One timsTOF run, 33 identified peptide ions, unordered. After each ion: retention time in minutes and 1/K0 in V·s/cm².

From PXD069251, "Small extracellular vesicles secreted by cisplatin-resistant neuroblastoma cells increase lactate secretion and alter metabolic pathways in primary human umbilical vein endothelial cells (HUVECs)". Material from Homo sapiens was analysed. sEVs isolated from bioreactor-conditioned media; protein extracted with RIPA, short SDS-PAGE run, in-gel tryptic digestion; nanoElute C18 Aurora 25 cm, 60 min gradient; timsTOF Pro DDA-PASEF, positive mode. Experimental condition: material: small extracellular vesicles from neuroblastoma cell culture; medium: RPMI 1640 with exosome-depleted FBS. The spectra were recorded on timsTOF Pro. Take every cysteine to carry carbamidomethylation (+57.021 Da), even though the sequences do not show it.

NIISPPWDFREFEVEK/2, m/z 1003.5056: 46.4 min, 1/K0 1.168
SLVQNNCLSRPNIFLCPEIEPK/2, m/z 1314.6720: 40.5 min, 1/K0 1.298
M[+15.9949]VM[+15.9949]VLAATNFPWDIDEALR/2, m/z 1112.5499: 55.6 min, 1/K0 1.226
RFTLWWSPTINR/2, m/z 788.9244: 41.8 min, 1/K0 1.039
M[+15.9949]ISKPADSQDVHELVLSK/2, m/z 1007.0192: 21.3 min, 1/K0 1.163
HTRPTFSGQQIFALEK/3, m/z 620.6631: 27.7 min, 1/K0 0.892
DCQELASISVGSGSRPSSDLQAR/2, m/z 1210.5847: 27.6 min, 1/K0 1.303
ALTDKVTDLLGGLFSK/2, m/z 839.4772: 53.5 min, 1/K0 1.101
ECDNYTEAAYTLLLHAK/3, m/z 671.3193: 42.8 min, 1/K0 0.948
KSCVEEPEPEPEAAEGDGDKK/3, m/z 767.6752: 12.1 min, 1/K0 1.000
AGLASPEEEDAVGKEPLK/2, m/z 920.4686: 23.0 min, 1/K0 1.136
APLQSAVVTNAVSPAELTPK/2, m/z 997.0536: 37.0 min, 1/K0 1.158
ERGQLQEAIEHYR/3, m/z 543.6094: 19.4 min, 1/K0 0.800
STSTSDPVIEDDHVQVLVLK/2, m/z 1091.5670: 36.1 min, 1/K0 1.224
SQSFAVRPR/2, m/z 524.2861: 11.3 min, 1/K0 0.861
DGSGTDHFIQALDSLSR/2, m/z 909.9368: 42.4 min, 1/K0 1.092
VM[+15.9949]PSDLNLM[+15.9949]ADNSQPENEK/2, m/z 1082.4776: 23.9 min, 1/K0 1.160
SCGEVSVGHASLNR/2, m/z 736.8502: 13.8 min, 1/K0 1.029
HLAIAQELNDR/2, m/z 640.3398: 20.5 min, 1/K0 0.926
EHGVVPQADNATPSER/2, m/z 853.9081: 13.4 min, 1/K0 1.044
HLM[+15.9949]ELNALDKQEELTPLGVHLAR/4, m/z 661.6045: 34.1 min, 1/K0 0.947
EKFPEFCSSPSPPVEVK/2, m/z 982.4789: 30.9 min, 1/K0 1.144
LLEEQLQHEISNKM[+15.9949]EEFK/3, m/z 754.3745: 30.2 min, 1/K0 0.967
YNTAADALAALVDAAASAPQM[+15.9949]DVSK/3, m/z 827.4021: 56.4 min, 1/K0 0.938
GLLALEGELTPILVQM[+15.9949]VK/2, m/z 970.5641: 55.8 min, 1/K0 1.149
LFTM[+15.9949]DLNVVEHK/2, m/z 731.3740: 28.7 min, 1/K0 1.036
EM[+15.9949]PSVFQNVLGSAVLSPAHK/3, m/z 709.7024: 43.0 min, 1/K0 1.001
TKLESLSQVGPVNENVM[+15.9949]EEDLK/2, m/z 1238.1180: 30.3 min, 1/K0 1.241
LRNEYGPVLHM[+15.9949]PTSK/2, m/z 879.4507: 15.6 min, 1/K0 1.073
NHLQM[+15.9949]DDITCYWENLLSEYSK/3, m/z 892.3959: 53.5 min, 1/K0 0.961
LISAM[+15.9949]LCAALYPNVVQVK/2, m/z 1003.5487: 45.0 min, 1/K0 1.184
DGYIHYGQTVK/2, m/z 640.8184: 17.4 min, 1/K0 0.939
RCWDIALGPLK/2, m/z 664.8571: 34.2 min, 1/K0 0.953